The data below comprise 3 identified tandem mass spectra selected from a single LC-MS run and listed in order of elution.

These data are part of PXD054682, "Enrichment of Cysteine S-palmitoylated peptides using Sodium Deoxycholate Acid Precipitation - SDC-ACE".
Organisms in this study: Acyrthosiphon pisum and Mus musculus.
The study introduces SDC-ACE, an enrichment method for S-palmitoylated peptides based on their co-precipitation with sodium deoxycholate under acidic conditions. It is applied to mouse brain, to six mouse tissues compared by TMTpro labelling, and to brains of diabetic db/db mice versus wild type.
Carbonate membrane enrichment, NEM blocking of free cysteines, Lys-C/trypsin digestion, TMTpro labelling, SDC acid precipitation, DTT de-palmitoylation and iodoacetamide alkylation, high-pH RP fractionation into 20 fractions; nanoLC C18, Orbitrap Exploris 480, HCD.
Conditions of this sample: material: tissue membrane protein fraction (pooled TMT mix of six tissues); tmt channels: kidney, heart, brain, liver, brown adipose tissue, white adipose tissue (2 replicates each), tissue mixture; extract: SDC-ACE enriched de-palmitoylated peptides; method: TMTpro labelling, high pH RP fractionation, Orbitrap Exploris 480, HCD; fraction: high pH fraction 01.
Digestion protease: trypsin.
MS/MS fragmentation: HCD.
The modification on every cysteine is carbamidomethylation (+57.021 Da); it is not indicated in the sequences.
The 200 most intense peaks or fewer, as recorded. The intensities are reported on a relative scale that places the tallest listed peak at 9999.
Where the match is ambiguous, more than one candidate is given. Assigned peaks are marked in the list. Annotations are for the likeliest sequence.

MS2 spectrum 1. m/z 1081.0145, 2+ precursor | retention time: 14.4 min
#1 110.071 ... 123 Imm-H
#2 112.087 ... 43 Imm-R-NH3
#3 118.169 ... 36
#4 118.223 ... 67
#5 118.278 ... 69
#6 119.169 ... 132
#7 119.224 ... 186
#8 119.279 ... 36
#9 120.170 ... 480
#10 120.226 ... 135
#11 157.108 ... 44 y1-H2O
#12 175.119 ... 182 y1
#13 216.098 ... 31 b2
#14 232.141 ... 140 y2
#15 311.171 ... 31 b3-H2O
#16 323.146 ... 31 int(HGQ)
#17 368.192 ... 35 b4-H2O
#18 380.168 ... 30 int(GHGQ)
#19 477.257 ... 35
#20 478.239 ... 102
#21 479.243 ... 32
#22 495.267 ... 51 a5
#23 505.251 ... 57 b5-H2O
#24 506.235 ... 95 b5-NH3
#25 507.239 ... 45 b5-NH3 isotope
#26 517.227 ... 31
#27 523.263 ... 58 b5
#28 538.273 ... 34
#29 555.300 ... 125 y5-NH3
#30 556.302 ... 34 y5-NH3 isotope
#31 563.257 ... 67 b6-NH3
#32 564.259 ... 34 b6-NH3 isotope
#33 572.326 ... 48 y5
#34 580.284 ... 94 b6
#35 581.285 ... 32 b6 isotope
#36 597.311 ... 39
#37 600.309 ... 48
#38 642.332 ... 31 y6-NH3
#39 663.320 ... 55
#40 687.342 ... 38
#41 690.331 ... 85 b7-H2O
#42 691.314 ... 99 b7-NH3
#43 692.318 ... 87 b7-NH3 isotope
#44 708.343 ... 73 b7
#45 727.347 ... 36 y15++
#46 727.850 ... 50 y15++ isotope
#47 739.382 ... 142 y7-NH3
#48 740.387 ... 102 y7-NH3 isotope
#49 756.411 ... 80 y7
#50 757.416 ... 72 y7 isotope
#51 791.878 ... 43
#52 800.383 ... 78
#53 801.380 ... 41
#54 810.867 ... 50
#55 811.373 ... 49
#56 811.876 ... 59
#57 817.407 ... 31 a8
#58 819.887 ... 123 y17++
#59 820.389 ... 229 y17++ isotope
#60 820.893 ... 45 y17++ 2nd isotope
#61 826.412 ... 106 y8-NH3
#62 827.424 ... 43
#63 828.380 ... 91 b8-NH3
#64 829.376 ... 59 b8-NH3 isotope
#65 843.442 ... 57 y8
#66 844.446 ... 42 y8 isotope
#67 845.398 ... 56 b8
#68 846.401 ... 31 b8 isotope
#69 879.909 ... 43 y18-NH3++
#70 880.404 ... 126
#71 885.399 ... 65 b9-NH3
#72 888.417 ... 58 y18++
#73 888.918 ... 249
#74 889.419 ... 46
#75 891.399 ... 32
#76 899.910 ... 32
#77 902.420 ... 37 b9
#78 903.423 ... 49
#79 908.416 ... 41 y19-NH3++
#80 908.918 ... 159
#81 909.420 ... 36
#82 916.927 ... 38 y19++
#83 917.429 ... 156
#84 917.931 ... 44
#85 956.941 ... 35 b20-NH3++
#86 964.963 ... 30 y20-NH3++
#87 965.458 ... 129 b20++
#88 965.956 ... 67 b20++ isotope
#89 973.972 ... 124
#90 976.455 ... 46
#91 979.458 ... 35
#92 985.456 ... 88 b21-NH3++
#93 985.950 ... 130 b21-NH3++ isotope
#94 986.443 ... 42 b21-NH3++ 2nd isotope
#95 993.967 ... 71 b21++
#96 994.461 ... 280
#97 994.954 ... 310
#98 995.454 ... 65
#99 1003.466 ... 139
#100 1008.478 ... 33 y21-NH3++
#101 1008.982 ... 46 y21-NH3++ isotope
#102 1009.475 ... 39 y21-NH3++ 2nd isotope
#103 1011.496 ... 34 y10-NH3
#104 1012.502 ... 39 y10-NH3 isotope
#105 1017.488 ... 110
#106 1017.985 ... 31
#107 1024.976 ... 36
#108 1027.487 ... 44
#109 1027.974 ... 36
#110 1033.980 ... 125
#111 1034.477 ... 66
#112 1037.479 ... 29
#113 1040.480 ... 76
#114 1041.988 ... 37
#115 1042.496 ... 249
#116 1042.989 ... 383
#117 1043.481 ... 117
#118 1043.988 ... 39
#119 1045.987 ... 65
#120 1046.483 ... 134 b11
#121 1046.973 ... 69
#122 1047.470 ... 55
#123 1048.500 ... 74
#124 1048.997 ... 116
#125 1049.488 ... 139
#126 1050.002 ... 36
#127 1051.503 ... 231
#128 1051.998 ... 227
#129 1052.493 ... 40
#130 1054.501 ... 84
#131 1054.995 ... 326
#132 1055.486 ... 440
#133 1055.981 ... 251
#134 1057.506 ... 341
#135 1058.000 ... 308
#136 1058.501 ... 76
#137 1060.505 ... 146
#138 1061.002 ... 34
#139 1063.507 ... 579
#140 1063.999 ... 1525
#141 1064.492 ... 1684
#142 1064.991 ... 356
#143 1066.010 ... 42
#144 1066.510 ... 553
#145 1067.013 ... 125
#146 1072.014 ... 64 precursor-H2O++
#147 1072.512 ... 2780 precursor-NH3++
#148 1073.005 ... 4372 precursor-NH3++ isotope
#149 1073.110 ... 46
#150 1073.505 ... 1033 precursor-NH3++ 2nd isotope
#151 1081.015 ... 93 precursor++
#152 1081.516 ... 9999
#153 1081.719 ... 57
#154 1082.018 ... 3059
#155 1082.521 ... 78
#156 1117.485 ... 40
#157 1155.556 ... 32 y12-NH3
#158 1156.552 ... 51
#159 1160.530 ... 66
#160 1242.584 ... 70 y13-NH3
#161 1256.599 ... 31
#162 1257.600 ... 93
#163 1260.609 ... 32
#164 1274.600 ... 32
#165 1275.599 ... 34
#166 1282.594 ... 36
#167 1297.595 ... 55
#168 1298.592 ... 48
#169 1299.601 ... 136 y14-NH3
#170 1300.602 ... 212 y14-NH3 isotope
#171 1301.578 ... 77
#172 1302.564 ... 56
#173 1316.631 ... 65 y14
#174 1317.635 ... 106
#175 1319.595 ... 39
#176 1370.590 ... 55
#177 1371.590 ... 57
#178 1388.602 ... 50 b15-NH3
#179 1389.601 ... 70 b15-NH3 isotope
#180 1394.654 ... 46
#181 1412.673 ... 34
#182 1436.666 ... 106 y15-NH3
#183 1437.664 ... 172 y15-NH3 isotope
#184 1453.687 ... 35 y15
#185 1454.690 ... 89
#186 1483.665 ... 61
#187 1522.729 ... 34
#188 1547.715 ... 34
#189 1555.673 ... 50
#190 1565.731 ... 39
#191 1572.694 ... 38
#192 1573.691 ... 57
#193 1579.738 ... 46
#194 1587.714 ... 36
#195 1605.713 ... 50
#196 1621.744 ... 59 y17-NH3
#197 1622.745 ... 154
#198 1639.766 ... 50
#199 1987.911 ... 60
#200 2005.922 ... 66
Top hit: QSLGHGQHGSGSGQSPSPSRGR
Certainty: confident, 99%

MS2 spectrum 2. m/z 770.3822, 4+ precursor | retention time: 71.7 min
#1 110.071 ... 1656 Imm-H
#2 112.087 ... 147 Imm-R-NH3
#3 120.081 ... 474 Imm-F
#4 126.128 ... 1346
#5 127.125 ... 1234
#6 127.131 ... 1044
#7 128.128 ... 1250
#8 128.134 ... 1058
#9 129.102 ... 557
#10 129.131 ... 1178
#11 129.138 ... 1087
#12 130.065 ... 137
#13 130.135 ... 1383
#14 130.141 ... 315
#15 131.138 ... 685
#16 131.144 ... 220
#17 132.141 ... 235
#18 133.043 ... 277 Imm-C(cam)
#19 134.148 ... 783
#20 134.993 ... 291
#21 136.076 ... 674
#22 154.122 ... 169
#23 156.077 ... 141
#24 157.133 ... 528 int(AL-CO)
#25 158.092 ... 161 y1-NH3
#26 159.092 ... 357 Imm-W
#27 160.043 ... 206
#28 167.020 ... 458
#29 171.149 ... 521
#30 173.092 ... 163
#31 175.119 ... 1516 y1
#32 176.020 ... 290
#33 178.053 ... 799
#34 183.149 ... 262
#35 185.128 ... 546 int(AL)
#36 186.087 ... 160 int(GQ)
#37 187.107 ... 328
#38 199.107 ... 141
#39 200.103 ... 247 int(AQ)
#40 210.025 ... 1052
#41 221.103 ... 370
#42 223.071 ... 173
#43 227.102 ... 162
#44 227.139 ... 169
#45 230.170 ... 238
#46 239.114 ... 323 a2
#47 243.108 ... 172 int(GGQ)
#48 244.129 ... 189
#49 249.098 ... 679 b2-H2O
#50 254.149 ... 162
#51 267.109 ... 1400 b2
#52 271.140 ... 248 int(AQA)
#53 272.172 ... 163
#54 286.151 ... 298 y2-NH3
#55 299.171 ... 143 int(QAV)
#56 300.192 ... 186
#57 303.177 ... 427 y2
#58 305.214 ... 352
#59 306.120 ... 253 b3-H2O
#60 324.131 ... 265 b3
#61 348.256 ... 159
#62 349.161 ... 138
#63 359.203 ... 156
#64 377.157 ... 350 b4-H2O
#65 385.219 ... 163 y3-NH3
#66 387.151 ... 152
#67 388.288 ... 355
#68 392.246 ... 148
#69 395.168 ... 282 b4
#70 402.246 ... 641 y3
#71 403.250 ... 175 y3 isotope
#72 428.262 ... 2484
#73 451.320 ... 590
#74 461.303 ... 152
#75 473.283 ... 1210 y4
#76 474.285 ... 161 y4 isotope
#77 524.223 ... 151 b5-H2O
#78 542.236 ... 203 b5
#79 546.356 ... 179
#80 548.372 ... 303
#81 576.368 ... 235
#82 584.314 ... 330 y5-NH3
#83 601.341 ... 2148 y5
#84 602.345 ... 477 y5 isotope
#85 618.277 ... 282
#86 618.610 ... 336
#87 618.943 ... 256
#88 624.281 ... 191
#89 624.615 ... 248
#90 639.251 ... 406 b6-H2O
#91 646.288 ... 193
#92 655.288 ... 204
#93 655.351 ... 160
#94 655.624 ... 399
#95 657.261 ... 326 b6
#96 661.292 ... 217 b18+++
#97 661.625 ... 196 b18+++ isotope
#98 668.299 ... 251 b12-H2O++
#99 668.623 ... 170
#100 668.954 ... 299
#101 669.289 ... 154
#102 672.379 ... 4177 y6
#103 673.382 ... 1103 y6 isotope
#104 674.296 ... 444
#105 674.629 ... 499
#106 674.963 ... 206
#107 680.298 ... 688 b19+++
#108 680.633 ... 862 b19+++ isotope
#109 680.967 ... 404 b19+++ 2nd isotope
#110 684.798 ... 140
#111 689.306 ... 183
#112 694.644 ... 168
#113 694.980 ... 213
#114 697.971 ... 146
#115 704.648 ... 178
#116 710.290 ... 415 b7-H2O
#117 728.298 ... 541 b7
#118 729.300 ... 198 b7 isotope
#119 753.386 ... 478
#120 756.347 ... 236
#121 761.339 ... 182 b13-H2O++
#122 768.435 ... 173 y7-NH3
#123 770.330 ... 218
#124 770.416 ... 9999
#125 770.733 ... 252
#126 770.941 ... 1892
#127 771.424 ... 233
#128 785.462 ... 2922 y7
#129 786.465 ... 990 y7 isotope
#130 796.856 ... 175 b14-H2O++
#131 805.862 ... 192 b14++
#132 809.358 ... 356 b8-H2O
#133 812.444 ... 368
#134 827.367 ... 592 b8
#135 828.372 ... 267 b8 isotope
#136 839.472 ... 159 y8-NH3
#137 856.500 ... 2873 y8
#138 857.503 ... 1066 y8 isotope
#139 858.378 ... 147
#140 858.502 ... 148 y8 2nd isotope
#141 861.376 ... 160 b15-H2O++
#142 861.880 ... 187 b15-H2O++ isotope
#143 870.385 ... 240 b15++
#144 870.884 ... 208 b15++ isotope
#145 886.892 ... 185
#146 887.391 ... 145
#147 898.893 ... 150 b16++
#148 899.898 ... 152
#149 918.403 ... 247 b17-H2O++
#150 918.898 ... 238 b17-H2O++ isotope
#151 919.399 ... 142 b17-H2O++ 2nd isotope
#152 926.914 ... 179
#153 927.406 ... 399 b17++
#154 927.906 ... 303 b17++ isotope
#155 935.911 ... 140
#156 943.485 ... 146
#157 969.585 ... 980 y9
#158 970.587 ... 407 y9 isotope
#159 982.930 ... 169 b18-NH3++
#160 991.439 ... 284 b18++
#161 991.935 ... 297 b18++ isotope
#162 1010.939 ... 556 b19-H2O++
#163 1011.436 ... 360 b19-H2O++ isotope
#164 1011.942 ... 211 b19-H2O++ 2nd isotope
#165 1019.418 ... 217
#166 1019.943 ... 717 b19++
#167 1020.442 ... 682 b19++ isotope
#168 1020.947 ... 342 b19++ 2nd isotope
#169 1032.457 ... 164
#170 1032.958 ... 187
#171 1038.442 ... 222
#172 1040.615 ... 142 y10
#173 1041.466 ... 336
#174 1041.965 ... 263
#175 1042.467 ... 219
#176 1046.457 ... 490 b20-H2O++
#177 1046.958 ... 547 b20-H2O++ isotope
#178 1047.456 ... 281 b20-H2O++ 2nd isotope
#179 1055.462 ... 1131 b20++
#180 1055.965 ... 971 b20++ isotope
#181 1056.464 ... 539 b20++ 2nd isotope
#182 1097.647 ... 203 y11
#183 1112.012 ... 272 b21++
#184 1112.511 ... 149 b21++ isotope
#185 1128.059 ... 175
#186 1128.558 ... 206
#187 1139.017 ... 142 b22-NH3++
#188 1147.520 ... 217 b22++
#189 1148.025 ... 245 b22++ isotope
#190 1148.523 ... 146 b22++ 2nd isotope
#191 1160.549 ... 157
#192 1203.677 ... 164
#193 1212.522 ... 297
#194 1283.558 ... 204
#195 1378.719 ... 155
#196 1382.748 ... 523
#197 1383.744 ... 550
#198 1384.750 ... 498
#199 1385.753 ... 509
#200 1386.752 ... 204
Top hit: EHGAFDAVKCTHWAEGGQGALALAQAVQR
Certainty: confident, 99%

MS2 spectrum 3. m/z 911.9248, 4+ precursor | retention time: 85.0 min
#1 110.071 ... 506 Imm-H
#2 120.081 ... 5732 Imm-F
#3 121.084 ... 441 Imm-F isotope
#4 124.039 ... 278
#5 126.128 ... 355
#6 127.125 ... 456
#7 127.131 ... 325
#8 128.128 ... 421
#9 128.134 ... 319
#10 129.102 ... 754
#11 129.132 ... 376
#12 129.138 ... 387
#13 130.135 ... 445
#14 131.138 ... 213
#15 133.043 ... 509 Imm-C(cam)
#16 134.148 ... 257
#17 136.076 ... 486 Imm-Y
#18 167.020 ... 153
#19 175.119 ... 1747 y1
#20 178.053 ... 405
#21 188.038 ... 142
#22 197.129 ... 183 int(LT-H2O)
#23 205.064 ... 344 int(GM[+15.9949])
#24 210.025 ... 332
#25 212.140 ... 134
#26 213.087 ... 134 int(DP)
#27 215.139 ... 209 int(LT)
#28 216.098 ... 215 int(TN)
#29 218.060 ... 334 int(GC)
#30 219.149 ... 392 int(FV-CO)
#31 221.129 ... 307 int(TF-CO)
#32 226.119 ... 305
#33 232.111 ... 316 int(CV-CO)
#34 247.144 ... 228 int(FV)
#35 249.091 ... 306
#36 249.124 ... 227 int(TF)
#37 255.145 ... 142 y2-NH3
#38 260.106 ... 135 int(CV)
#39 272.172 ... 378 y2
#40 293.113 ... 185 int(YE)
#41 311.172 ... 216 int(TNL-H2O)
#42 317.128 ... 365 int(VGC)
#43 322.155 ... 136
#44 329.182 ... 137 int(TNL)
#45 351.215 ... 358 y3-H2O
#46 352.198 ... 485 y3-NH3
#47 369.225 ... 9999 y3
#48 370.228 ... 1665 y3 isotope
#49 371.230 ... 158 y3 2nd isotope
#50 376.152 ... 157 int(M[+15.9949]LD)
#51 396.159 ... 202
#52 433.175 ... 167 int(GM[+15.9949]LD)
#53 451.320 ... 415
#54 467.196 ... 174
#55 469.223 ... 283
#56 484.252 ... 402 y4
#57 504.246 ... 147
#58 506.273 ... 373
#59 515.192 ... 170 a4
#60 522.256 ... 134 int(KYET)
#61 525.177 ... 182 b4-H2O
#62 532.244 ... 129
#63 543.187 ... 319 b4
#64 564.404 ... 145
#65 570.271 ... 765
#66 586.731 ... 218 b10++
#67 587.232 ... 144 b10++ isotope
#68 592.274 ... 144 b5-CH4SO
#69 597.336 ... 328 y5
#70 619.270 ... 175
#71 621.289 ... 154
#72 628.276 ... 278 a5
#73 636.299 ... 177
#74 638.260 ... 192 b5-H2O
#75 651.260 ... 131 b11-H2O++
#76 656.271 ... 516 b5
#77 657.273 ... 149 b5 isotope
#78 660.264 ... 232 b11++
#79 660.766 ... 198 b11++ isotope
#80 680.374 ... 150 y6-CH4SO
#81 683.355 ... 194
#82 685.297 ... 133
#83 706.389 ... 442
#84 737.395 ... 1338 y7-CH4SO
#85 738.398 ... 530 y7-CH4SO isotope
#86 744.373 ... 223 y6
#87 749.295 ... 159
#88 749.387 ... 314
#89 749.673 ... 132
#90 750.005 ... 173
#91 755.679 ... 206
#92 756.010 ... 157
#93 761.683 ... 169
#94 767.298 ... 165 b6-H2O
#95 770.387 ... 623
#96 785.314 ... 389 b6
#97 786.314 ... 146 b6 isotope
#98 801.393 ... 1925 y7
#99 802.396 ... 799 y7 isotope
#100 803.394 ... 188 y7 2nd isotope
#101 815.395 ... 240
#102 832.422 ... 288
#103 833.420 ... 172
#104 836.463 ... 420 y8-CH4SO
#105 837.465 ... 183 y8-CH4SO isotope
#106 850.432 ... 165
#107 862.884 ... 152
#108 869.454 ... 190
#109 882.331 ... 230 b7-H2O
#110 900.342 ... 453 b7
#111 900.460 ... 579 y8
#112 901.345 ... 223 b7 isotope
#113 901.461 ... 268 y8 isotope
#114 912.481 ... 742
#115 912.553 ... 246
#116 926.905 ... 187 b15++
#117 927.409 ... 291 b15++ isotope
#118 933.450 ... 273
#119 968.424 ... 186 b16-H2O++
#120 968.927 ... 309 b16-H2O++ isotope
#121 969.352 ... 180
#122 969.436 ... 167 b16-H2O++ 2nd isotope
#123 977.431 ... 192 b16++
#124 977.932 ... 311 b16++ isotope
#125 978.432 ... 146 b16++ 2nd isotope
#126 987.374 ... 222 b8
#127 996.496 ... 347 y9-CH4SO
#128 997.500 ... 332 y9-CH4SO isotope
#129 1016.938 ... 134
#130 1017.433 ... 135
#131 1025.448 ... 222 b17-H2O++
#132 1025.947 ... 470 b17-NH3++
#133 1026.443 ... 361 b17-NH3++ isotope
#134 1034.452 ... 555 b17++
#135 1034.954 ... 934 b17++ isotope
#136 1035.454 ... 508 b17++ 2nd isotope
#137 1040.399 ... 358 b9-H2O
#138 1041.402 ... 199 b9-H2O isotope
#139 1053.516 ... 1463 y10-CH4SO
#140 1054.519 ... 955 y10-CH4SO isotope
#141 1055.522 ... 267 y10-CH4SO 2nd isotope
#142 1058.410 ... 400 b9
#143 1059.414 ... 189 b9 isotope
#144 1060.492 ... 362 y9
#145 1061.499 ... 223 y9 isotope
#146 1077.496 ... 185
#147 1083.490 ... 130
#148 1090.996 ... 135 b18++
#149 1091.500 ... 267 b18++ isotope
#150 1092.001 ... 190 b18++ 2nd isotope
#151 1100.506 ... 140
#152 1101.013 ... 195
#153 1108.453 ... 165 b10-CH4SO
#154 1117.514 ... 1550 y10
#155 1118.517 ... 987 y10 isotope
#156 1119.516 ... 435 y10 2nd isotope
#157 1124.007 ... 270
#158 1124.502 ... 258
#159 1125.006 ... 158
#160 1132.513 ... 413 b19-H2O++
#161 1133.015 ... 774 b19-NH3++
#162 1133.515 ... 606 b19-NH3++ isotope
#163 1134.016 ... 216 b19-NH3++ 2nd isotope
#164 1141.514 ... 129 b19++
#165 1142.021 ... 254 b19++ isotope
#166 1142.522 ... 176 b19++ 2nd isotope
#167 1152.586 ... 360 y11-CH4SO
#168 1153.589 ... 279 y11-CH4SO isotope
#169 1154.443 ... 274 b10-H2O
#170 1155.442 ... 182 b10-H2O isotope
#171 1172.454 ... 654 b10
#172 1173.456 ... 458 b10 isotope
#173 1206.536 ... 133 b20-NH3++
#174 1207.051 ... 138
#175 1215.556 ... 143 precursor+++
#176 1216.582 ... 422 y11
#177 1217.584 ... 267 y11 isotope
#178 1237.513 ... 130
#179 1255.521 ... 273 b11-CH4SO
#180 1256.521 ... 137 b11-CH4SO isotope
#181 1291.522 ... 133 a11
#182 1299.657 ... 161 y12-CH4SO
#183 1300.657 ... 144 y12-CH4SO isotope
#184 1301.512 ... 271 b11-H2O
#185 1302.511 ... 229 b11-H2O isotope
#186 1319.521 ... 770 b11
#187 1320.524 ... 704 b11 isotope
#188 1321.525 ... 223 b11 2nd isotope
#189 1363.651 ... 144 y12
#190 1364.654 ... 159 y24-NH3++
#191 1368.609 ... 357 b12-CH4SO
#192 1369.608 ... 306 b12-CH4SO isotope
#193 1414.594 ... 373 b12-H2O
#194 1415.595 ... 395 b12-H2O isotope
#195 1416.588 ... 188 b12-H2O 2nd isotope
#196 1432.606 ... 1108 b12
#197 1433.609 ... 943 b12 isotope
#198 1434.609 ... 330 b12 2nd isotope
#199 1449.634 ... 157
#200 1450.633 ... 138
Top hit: EEM[+15.9949]HLEDSANFIKYETNLTFVGCVGM[+15.9949]LDPPR
Certainty: confident, 99%